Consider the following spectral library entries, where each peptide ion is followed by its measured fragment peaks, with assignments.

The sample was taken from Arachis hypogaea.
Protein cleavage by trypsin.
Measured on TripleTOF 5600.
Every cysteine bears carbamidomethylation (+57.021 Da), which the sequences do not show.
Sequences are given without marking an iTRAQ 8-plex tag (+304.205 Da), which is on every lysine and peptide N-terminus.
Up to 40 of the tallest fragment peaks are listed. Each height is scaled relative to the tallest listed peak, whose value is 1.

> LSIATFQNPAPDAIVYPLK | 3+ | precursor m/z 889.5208
136.073 [0.28] (immonium Y)
143.101 [0.19]
145.099 [0.19]
163.104 [0.21]
201.186 [0.33]
203.182 [0.26]
213.085 [0.30] (int PD)
219.193 [0.42]
255.083 [0.17]
259.098 [0.17]
284.126 [0.91]
305.204 [0.24]
323.223 [0.19]
351.202 [0.16]
369.219 [0.28]
418.294 [0.51] (b_1)
451.312 [0.59] (y_1)
505.328 [0.32] (b_2)
564.399 [0.17] (y_2)
661.450 [1.00] (y_3)
661.480 [0.24]
664.375 [0.19]
689.430 [0.18]
689.464 [0.61] (b_4)
772.494 [0.42] (b_5-H2O)
790.505 [0.31] (b_5)
824.531 [0.47] (y_4)
871.447 [0.18]
923.593 [0.25] (y_5)
938.558 [0.17]
1065.612 [0.21] (b_7)
1066.641 [0.19]
1151.677 [0.21]
1179.658 [0.19] (b_8)
1179.681 [0.30]
1179.716 [0.33]
1319.773 [0.23] (y_9)
1319.823 [0.27]
1330.741 [0.22] (b_10-NH3)
1347.776 [0.49] (b_10)
Conf.: confident, 99%

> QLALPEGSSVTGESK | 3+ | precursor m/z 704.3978
143.099 [0.10]
145.104 [0.07]
163.099 [0.05]
199.107 [0.10] (int PE-CO)
201.180 [0.25]
203.179 [0.08]
219.191 [0.15]
221.195 [0.06]
227.102 [0.17] (int PE)
284.117 [0.10]
284.128 [0.17]
305.210 [0.13]
371.157 [0.07] (int PEGS)
422.172 [0.08]
433.266 [0.41] (b_1)
433.288 [0.05]
451.311 [0.15] (y_1)
451.330 [0.09]
518.366 [0.08] (a_2)
538.352 [0.23] (y_2)
546.351 [0.31] (b_2)
546.373 [0.11]
589.376 [0.05]
589.397 [0.05] (a_3)
617.380 [0.53]
617.404 [0.50] (b_3)
667.403 [0.08] (y_3)
702.470 [0.08]
724.405 [0.25] (y_4)
724.443 [0.15]
730.431 [0.05]
730.477 [1.00] (b_4)
731.500 [0.11]
825.443 [0.15]
825.477 [0.22] (y_5)
825.508 [0.08]
1169.639 [0.07] (b_9-H2O)
1169.666 [0.06]
1169.690 [0.06]
1187.679 [0.07] (b_9)
Conf.: confident, 99%